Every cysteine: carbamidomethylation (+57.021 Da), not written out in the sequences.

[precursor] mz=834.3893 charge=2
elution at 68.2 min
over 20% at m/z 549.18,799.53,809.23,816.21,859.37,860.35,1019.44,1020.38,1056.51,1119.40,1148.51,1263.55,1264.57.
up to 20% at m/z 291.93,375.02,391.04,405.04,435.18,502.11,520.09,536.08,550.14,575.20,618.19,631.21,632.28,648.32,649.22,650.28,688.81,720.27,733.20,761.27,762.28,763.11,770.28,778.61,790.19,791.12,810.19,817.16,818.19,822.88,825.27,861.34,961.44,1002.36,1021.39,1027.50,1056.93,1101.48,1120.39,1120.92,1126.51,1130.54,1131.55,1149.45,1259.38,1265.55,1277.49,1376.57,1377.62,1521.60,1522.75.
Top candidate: AGYLDECPNVGTMLK (confident)
PTMs: only the fixed ones; Calculated monoisotopic mass: 1666.7695 Da; Precursor mass error: -3.3 ppm; Cleavages seen: 11 of 14; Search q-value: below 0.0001; Neutral mass: 1666.764 Da
Fragment assignments: b(3) at 291.93; y(3) at 391.04; b(4) at 405.04; b(5)-18 at 502.11; b(5) at 520.09; y(5) at 549.18; y(5) isotope at 550.14; y(10)^2+ at 575.20; b(6)-18 at 631.21; y(11)^2+ at 632.28; y(6) at 648.32; b(6) at 649.22; y(12)^2+ at 688.81; y(7) at 762.28; y(13)^2+ at 770.28; b(7) at 809.23; b(7) isotope at 810.19; parent-18^2+ at 825.27; y(8) at 859.37; y(8) isotope at 860.35; y(9) at 1019.44; b(10)-18 at 1101.48; b(10) at 1119.40; b(10) isotope at 1120.39; y(10)-18 at 1130.54; y(10)-18 isotope at 1131.55; y(10) at 1148.51; y(10) isotope at 1149.45; b(12)-18 at 1259.38; y(11) at 1263.55; y(11) isotope at 1264.57; b(12) at 1277.49; y(12) at 1376.57; y(12) isotope at 1377.62; b(14) at 1521.60

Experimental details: The sample under study is from Rhizobium cf. leguminosarum. Experimental condition: material: whole cell lysate; treatment: sulfoquinovose. Enzyme: trypsin. Instrument = LTQ Orbitrap Elite; fragmentation = CID. Fragments were measured at unit resolution, so match them within 0.5 m/z.